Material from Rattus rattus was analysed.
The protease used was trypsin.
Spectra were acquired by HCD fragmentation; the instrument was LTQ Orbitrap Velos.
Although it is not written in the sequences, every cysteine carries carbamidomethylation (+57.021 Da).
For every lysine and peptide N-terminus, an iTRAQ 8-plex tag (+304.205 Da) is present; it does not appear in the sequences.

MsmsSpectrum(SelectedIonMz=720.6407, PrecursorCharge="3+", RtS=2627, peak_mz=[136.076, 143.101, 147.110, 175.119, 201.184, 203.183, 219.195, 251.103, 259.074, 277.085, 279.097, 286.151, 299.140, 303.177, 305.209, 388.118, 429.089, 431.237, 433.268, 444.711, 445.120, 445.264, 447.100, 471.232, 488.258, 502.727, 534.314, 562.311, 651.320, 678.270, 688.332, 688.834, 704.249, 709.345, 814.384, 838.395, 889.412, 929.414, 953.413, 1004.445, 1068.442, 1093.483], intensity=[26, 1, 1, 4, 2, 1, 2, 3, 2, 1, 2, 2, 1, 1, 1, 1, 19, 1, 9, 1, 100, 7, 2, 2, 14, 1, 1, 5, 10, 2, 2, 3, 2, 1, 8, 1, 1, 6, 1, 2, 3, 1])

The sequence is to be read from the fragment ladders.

Charge 3+ and m/z 720.6407 put the neutral mass of the precursor at 2158.900 Da.

We read the y series from the C-terminus, starting from water plus a proton (19.018):
y1 175.119: +156.101 = R
y2 303.177: +128.058 = Q
y3 431.237: +128.060 = Q
y4 488.258: +57.021 = G
y5 651.320: +163.062 = Y
y6 814.384: +163.064 = Y
y7 929.414: +115.030 = D
Taking the last y ion from MH+ leaves 1230.49 = a stretch of undetermined residues

b series, N-terminal end first, starting from the mass of a proton (1.007):
b1 433.268: +432.261 = Q with the terminal +304.21
b2 562.311: +129.043 = E
b3 709.345: +147.034 = M(+15.99)
b4 838.395: +129.050 = E
b5 953.413: +115.018 = D
b6 1068.442: +115.029 = D

b 1068.442 plus y 929.414 differs from the neutral mass plus two protons by 163.06 = Y

Record: peptide QEM[Oxidation]EDDYDYYGQQR, matched; mass 2158.906 Da, calculated.

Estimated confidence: 0.99
Assigned peaks: 175.119: y1 | 303.177: y2 | 431.237: y3 | 488.258: y4 | 651.320: y5 | 814.384: y6 | 929.414: y7 | 433.268: b1 | 562.311: b2 | 709.345: b3 | 838.395: b4 | 953.413: b5 | 1068.442: b6 | 286.151: y2-17 | 471.232: y4-17 | 889.412: b5-64 | 1004.445: b6-64 | 534.314: a2 | 136.076: imm. Y | 305.209: cleaved tag